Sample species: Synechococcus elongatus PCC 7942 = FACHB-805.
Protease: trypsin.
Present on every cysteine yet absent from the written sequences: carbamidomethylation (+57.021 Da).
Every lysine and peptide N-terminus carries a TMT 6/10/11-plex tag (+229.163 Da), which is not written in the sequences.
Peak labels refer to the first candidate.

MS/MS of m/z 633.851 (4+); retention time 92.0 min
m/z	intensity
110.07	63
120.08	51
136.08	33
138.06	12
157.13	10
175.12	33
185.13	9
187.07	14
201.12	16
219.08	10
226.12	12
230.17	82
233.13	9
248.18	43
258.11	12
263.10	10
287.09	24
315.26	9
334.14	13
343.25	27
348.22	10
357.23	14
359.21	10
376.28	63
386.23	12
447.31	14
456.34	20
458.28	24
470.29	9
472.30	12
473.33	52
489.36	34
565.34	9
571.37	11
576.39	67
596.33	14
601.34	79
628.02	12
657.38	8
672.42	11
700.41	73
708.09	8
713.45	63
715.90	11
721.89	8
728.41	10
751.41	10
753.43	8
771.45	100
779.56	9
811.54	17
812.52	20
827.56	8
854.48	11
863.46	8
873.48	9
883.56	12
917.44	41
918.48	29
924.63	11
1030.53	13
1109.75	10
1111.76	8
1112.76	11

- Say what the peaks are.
    110.07 H immonium
  120.08 F immonium
  157.13 internal LA-CO
  185.13 internal LA
  187.07 internal GE
  201.12 internal SL
  219.08 internal AM(ox)
  230.17 whole tag
  258.11 internal AGE
  263.10 internal DF
  334.14 internal DFA
  348.22 y(4)-H2O++
  357.23 y(4)++
  359.21 b(1)
  376.28 y(1)
  472.30 b(2)
  489.36 y(2)
  576.39 y(3)
  601.34 b(3)
  672.42 a(4)
  700.41 b(4)
  713.45 y(4)
  715.90 y(11)++
  751.41 y(12)++
  753.43 b(5)-H2O
  771.45 b(5)
  812.52 y(5)
  854.48 b(6)-CH4SO
  883.56 y(6)
  918.48 b(6)

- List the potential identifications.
  ELEVAM(ox)LAGEVDFAVHSLK, 99%

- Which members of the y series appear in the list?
  y1, y2, y3, y4, y5, y6, y11 and y12.

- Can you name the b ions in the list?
  b1, b2, b3, b4, b5 and b6.

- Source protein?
  Porphobilinogen deaminase (hemC, Q31PM2), residues 68 to 86; the same sequence is also encoded elsewhere (other genes: 1).